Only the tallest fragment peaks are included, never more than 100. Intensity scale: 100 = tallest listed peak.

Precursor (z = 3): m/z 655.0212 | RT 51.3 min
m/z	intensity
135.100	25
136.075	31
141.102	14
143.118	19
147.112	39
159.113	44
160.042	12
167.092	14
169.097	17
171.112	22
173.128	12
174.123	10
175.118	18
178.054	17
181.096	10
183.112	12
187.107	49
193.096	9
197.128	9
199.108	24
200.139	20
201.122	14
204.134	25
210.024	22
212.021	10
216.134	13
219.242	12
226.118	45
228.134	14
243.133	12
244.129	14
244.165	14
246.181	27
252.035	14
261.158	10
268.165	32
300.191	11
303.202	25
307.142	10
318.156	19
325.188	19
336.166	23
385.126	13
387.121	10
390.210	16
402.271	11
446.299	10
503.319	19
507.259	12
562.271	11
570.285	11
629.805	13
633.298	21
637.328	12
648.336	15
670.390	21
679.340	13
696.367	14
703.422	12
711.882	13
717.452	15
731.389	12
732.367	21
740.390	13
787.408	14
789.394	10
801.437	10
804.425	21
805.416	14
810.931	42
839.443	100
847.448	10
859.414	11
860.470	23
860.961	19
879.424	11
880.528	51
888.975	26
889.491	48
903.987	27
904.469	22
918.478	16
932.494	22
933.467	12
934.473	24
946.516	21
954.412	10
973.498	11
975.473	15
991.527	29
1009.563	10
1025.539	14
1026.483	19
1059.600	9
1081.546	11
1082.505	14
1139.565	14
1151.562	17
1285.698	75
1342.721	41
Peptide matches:
1) [+57.0215]-VSVPTHPEAVGDASLTVVK 40%
2) VSVPTH[+57.0215]PEAVGDASLTVVK 25%
Precursor neutral mass: 1962.042 Da
Assigned peaks under the best match: y1 = 147.112; y3²⁺ = 173.128; a2 = 216.134; b2-H2O = 226.118; int. AVG = 228.134; b2 = 244.129; y2 = 246.181; int. TVV = 300.191; int. PTH-H2O = 318.156; b3-H2O = 325.188; int. PTH = 336.166; y4 = 446.299; int. PTHPEA = 633.298; y14²⁺ = 711.882; y7 = 717.452; y16²⁺ = 810.931; y17²⁺ = 860.470; y9 = 889.491; y18²⁺ = 903.987; b9 = 975.473; y11 = 1059.600; y13 = 1285.698

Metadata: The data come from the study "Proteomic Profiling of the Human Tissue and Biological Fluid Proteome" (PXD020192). Organism of origin: Homo sapiens. Sample conditions: material: frontal cortex; clinical group: normal. Cleaved with trypsin. Run on Q Exactive HF, fragmented with HCD.